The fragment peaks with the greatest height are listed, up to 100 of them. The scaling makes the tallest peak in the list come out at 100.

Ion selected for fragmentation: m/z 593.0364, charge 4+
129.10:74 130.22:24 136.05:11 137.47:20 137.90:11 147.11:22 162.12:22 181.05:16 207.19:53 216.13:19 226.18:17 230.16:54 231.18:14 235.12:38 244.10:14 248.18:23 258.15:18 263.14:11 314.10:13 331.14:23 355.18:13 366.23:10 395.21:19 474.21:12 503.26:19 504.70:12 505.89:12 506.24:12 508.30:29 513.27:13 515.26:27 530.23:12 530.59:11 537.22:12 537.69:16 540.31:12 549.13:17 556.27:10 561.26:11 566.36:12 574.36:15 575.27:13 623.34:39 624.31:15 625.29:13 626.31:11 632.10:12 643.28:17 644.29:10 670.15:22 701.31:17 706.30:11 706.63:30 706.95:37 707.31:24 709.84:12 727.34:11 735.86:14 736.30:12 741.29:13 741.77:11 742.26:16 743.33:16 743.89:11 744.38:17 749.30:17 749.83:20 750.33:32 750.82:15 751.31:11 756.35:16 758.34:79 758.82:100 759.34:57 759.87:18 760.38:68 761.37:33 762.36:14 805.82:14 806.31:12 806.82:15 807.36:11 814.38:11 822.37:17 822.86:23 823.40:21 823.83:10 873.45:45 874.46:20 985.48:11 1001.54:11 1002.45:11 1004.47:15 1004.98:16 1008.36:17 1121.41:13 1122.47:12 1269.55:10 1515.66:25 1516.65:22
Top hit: FSQDFTKPC[Carbamidomethyl]EQQIHDLFTK
Est. probability: 99%
Monoisotopic mass: 2368.1158 Da
Precursor mass error: +0.3 ppm
Intensity explained: 39%
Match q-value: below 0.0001
Organism: Trichodesmium erythraeum
Marked peaks: 147.11 y1 +K, 248.18 y2 +T, 395.21 y3 +F, 508.30 y4 +L, 623.34 y5 +D, 760.38 y6 +H, 873.45 y7 +I, 1001.54 y8 +Q, 709.84 y11^2 +C[Carbamidomethyl]EQ, 1515.66 y12 +P, 758.82 y12^2, 822.86 y13^2 +K, 1004.47 y16^2 +DFT, 235.12 b2 +FS, 805.82 b13^2, 129.10 y1-18, 230.16 y2-18, 743.33 y6-17, 207.19 a2, 556.27 b9^2 or y9-18^2, 749.30 b12^2 or y12-18^2, 624.31 y5 13C, 761.37 y6 13C, 874.46 y7 13C, 1516.65 y12 13C

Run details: Sample species: Trichodesmium erythraeum IMS101. Recorded for this sample: strain: IMS101. The protease here was trypsin. The instrument used was Orbitrap Fusion. Fragment tolerance: 0.5 m/z.